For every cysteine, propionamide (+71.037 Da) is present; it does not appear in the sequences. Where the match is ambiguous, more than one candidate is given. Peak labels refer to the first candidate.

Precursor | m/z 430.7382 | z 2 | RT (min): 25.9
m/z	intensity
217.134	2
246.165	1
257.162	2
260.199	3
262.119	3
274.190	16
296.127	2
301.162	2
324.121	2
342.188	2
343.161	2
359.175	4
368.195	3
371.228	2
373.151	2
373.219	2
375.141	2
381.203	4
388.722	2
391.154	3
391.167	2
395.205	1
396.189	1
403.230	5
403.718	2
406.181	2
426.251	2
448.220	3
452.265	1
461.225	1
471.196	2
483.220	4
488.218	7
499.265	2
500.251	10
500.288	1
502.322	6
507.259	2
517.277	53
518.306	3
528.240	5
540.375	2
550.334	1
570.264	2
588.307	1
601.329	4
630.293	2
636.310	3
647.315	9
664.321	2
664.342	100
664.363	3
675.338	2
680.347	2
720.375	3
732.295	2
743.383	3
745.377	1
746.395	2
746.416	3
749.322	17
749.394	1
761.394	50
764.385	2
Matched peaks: {"y2": 274.190, "y3": 403.230, "y4": 517.277, "y5": 664.342, "y6": 761.394, "y6 2+": 381.203, "y2-NH3": 257.162, "y4-H2O": 499.265, "y4-NH3": 500.251, "y5-NH3": 647.315, "y6-H2O": 743.383, "b5-NH3": 570.264, "int. FN": 262.119, "int. NEV": 343.161, "int. PFN": 359.175, "int. PFNE": 488.218}
Best match: VPFNEVR
Certainty: high, 99%
Next best: none in contention
Modifications: none; Formula: C39H61N11O11; Calculated monoisotopic mass: 859.4552 Da; Precursor mass error: +7.7 ppm; Explained intensity: 69%; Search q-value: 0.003; Protein: RNA-binding protein FXR1 (FXR1, P51114); Position in protein: 42-48; Observed mass: 859.462 Da; Termini: one end was not made by the enzyme; Order taken from the database: V6-R7

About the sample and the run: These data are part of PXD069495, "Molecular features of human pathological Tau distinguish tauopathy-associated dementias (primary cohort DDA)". Source organism: Homo sapiens. Sample details: material: cerebral cortex; clinical group: Alzheimer disease; extract: sarkosyl-insoluble fraction. Digestion protease: trypsin. Mass spectrometer used: timsTOF Pro.